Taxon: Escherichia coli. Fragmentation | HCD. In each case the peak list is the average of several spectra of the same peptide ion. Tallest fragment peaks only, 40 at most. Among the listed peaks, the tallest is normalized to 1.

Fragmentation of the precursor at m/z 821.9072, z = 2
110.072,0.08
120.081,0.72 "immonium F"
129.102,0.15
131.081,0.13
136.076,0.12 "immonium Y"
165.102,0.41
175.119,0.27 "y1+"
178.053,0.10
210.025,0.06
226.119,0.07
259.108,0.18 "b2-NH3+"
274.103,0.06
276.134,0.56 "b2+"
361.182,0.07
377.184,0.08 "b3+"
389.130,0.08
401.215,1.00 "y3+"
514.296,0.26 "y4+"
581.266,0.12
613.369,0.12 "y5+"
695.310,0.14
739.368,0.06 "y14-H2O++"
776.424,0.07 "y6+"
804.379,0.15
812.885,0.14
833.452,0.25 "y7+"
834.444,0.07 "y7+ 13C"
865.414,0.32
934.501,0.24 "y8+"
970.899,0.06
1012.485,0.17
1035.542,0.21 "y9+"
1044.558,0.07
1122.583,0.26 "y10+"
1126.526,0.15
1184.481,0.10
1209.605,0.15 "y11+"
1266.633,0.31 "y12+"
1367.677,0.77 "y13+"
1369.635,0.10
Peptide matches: {"FQTGSSTTGYVIPER": 0.99}
Mods: none
Calculated monoisotopic mass: 1641.7999 Da
Bonds covered: 12 of 14
Stretches of unproven order: F1-Q2, P13-E14